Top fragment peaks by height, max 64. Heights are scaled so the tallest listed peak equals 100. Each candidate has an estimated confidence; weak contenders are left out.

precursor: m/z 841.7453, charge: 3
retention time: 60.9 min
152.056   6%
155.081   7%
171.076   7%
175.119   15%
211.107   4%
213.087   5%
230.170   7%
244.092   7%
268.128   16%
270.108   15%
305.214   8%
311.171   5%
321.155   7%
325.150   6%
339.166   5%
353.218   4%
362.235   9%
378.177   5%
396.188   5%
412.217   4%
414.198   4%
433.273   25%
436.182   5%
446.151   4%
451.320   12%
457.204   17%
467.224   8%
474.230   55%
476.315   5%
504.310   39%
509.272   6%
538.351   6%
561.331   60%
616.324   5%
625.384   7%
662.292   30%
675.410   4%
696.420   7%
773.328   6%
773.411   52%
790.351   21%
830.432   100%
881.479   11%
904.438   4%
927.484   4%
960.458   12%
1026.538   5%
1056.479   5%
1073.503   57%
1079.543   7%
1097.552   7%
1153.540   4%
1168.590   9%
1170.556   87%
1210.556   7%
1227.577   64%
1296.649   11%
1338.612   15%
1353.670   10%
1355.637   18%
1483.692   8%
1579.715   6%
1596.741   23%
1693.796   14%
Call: [+304.2071]-GAAGPDGPP[+15.9949]GAQGPP[+15.9949]GLQGMP[+15.9949]GER (confidence 0.75); else something else (confidence 0.25)
Assignments:
155.08,GP internal
171.08,P[+15.9949]G internal
175.12,y1
211.11,PP[+15.9949] internal
213.09,PD internal
268.13,GPP[+15.9949] internal
270.11,GPD internal
305.21,tag ion
325.15,GPP[+15.9949]G internal
339.17,PP[+15.9949]GA internal
362.24,b1
396.19,QGPP[+15.9949] internal
412.22,P[+15.9949]GLQ internal
433.27,b2
457.20,y4-NH3
467.22,PP[+15.9949]GAQ internal
474.23,y4
476.32,a3
504.31,b3
509.27,PP[+15.9949]GLQ internal
561.33,b4
662.29,y6
773.33,y7-NH3
773.41,b6
790.35,y7
830.43,b7
927.48,b8
960.46,y9
1056.48,y10-NH3
1073.50,y10
1079.54,b10-H2O
1097.55,b10
1153.54,y11-NH3
1168.59,b11
1170.56,y11
1210.56,y12-NH3
1227.58,y12
1296.65,b12
1338.61,y13-NH3
1353.67,b13
1355.64,y13
1483.69,y15
1579.72,y16-NH3
1596.74,y16
1693.80,y17

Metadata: The sample was obtained from Mus musculus. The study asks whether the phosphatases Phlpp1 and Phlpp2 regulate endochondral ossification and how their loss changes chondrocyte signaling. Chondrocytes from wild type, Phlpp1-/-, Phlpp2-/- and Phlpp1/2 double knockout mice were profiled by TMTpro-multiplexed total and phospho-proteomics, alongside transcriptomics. The sample: material: chondrocytes; extract: phosphopeptide enriched (Fe-NTA); fraction: 03. Proteins were proteolysed with trypsin. The spectra were recorded on Orbitrap Fusion Lumos.